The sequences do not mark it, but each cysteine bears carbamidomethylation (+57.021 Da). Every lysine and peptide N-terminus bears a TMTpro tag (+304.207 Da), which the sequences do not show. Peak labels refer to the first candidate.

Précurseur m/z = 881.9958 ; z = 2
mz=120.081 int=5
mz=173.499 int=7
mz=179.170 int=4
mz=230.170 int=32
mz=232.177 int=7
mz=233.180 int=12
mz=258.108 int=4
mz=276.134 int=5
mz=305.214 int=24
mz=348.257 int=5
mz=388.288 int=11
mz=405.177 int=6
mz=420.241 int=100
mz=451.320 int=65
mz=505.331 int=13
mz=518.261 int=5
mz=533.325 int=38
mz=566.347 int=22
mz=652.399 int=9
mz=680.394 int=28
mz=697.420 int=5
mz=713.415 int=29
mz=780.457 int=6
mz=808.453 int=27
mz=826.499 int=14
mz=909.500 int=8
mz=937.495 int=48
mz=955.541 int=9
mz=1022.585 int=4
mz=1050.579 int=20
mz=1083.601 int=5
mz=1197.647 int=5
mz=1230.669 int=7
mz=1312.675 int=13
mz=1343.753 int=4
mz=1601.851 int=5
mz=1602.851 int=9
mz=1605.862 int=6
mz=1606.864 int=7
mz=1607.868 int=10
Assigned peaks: imm F = 120.081 | int. QE = 258.108 | int. FQ = 276.134 | tag ion = 305.214 | int. FQE = 405.177 | b1 = 420.241 | y1 = 451.320 | a2 = 505.331 | int. IFQE = 518.261 | b2 = 533.325 | y2 = 566.347 | a3 = 652.399 | b3 = 680.394 | y3 = 713.415 | a4 = 780.457 | b4 = 808.453 | y4 = 826.499 | a5 = 909.500 | b5 = 937.495 | y5 = 955.541 | a6 = 1022.585 | b6 = 1050.579 | y6 = 1083.601 | b7 = 1197.647 | y7 = 1230.669 | b8 = 1312.675 | y8 = 1343.753
Leading candidate: DIFQEIFDK 0.99
Theoretical neutral mass: 1761.9798 Da | Precursor mass error: -1.6 ppm | Matched intensity: 81% | From protein: Isocitrate dehydrogenase [NADP], mitochondrial (Idh2, P56574) | Location: 264-272 | Species: Rattus norvegicus | Order taken from the database: none

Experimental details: The sample was sourced from Rattus norvegicus. The protein sample was treated with trypsin for digestion. Instrument used: Orbitrap Fusion. Fragmentation used: HCD.